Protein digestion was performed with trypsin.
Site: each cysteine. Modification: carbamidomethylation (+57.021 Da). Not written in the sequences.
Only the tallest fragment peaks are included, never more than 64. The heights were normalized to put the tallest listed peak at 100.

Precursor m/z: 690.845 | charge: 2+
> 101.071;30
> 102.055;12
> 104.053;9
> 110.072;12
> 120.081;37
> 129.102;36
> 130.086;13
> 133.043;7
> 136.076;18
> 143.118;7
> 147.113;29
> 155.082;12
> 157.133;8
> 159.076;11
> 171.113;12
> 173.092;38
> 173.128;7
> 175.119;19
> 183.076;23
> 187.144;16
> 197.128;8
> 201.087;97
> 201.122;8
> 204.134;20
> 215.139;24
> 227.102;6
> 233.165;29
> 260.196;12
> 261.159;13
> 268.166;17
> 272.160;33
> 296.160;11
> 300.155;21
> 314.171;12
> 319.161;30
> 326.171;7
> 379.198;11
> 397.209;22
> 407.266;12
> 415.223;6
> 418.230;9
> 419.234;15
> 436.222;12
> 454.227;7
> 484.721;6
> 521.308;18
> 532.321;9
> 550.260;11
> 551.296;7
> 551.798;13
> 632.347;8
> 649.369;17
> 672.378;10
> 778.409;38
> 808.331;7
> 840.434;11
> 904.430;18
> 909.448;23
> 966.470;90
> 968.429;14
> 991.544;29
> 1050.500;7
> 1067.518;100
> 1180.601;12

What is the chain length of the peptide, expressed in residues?
The peptide has 12 residues.

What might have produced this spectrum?
EAITGMEQNFLK (prob. 99%)

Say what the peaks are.
mz,ion
101.071,Imm-Q
102.055,a1
104.053,Imm-M
120.081,Imm-F
129.102,y1-18
130.086,y1-17
147.113,y1
159.076,internal TG
173.092,a2
183.076,b2-18
187.144,internal IT-28
197.128,internal IT-18
201.087,b2
215.139,internal IT
233.165,internal FL-28
260.196,y2
261.159,internal FL
272.160,internal ITG
296.160,b3-18
314.171,b3
397.209,b4-18
407.266,y3
415.223,b4
454.227,b5-18
521.308,y4
649.369,y5
778.409,y6
909.448,y7
966.470,y8
1050.500,y9-17
1067.518,y9
1180.601,y10

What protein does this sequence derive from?
unspecific monooxygenase (Cyp2j11, Q3UNV2), residues 101 to 112.

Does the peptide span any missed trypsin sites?
The peptide contains none.